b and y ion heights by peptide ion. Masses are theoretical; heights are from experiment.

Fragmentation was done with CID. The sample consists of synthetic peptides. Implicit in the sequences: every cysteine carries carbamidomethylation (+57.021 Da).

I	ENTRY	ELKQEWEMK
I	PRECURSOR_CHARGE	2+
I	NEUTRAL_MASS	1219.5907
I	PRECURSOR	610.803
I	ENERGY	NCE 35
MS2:
(243.134,0.03) "b(2)"
(250.147,0.02) "b(4) 2+"
(278.153,0.38) "y(2)"
(371.229,0.05) "b(3)"
(407.196,0.05) "y(3)"
(407.708,0.02) "b(6) 2+"
(425.692,0.02) "y(6) 2+"
(472.230,0.03) "b(7) 2+"
(489.739,0.45) "y(7) 2+"
(499.287,0.09) "b(4)"
(537.750,0.05) "b(8) 2+"
(546.281,0.73) "y(8) 2+"
(593.275,1.00) "y(4)"
(628.330,0.07) "b(5)"
(722.318,0.33) "y(5)"
(814.409,0.03) "b(6)"
(850.376,0.54) "y(6)"
(943.452,0.24) "b(7)"
(978.471,0.12) "y(7)"
(1074.492,0.11) "b(8)"
(1091.555,0.02) "y(8)"

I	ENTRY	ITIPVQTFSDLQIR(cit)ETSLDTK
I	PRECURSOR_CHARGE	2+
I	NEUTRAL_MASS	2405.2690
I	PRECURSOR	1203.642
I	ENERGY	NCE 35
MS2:
(363.187,0.02) "y(3)"
(476.271,0.02) "y(4)"
(563.304,0.07) "y(5)"
(652.403,0.01) "b(6)"
(664.351,0.10) "y(6)"
(753.451,0.01) "b(7)"
(793.394,0.16) "y(7)"
(900.519,0.01) "b(8)"
(941.973,0.02) "y(16) 2+"
(950.479,0.24) "y(8)"
(1022.552,0.06) "b(18) 2+"
(1040.034,1.00) "y(18) 2+"
(1063.563,0.13) "y(9)"
(1096.576,0.23) "y(19) 2+"
(1102.578,0.06) "b(10)"
(1130.589,0.04) "b(20) 2+"
(1191.622,0.09) "y(10)"
(1304.706,0.11) "y(11)"
(1343.721,0.03) "b(12)"
(1419.733,0.05) "y(12)"
(1456.805,0.04) "b(13)"
(1506.765,0.16) "y(13)"
(1613.890,0.02) "b(14)"
(1653.833,0.08) "y(14)"
(1742.932,0.01) "b(15)"
(1754.881,0.09) "y(15)"
(1843.980,0.01) "b(16)"
(1882.939,0.03) "y(16)"

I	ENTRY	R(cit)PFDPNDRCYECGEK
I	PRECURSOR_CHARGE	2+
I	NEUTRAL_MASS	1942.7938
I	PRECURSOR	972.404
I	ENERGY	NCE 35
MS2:
(333.177,0.01) "y(3)"
(493.208,0.06) "y(4)"
(500.236,0.22) "b(8) 2+"
(517.241,0.10) "b(4)"
(714.288,0.85) "y(11) 2+"
(728.336,0.01) "b(6)"
(771.801,0.11) "y(12) 2+"
(785.313,0.03) "y(6)"
(806.319,0.01) "b(12) 2+"
(843.363,0.06) "b(7)"
(845.335,0.51) "y(13) 2+"
(893.862,1.00) "y(14) 2+"
(899.351,0.04) "b(14) 2+"
(945.344,0.05) "y(7)"
(1101.445,0.24) "y(8)"
(1216.472,0.01) "y(9)"
(1427.568,0.67) "y(11)"
(1451.601,0.02) "b(11)"
(1542.595,0.02) "y(12)"
(1689.663,0.02) "y(13)"

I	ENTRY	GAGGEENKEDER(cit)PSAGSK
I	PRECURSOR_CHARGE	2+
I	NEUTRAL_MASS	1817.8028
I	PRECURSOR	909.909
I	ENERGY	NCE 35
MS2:
(291.166,0.03) "y(3)"
(362.203,0.04) "y(4)"
(372.151,0.01) "b(5)"
(449.235,0.03) "y(5)"
(501.194,0.03) "b(6)"
(546.288,1.00) "y(6)"
(615.237,0.03) "b(7)"
(703.373,0.14) "y(7)"
(724.337,0.02) "y(13) 2+"
(743.332,0.08) "b(8)"
(817.369,0.02) "y(15) 2+"
(832.416,0.16) "y(8)"
(836.856,0.11) "b(17) 2+"
(845.879,0.08) "y(16) 2+"
(872.374,0.12) "b(9)"
(881.398,0.01) "y(17) 2+"
(947.443,0.06) "y(9)"
(987.401,0.47) "b(10)"
(1076.485,0.06) "y(10)"
(1116.444,0.32) "b(11)"
(1204.580,0.04) "y(11)"
(1273.529,0.17) "b(12)"
(1318.623,0.05) "y(12)"
(1447.666,0.02) "y(13)"
(1457.614,0.01) "b(14)"
(1528.651,0.02) "b(15)"

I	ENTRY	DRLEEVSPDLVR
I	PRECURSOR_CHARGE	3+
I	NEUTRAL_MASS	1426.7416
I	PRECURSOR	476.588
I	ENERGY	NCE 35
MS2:
(274.187,0.02) "y(2)"
(300.179,1.00) "y(5) 2+"
(322.156,0.01) "b(5) 2+"
(343.695,0.35) "y(6) 2+"
(371.690,0.13) "b(6) 2+"
(387.271,0.03) "y(3)"
(393.229,0.03) "y(7) 2+"
(415.206,0.89) "b(7) 2+"
(502.298,0.07) "y(4)"
(514.262,0.02) "b(4)"
(577.788,0.01) "b(10) 2+"
(599.351,0.60) "y(5)"
(643.305,0.13) "b(5)"
(686.383,0.17) "y(6)"
(742.373,0.21) "b(6)"
(829.405,0.29) "b(7)"

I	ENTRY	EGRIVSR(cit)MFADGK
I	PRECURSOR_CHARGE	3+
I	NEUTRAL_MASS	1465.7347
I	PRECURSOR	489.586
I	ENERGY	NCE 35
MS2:
(204.134,0.12) "y(2)"
(269.137,0.17) "y(5) 2+"
(278.166,0.01) "b(5) 2+"
(319.161,0.09) "y(3)"
(334.657,0.23) "y(6) 2+"
(390.198,0.37) "y(4)"
(400.225,0.09) "b(7) 2+"
(413.200,0.07) "y(7) 2+"
(456.257,0.24) "b(4)"
(465.745,0.10) "b(8) 2+"
(537.267,1.00) "y(5)"
(539.279,0.05) "b(9) 2+"
(555.325,0.04) "b(5)"
(562.792,0.01) "y(10) 2+"
(574.798,0.02) "b(10) 2+"
(632.311,0.13) "b(11) 2+"
(640.843,0.01) "y(11) 2+"
(642.357,0.02) "b(6)"
(660.822,0.03) "b(12) 2+"
(668.307,0.58) "y(6)"
(669.353,0.19) "y(12) 2+"
(799.442,0.02) "b(7)"
(825.392,0.01) "y(7)"
(912.424,0.07) "y(8)"

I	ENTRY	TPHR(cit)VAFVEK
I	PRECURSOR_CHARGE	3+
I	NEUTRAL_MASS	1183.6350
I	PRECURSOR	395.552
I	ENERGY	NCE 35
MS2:
(147.113,0.05) "y(1)"
(188.116,0.02) "y(3) 2+"
(199.108,0.06) "b(2)"
(247.130,0.04) "b(4) 2+"
(261.650,0.25) "y(4) 2+"
(276.155,0.07) "y(2)"
(296.664,0.22) "b(5) 2+"
(297.168,0.18) "y(5) 2+"
(332.182,0.24) "b(6) 2+"
(336.167,0.05) "b(3)"
(346.703,0.14) "y(6) 2+"
(375.224,0.66) "y(3)"
(405.716,0.03) "b(7) 2+"
(425.245,0.04) "y(7) 2+"
(455.251,0.03) "b(8) 2+"
(493.252,0.14) "b(4)"
(519.772,0.02) "b(9) 2+"
(522.292,1.00) "y(4)"
(542.301,0.49) "y(9) 2+"
(592.320,0.11) "b(5)"
(593.329,0.66) "y(5)"
(663.357,0.07) "b(6)"
(692.398,0.07) "y(6)"
(810.426,0.02) "b(7)"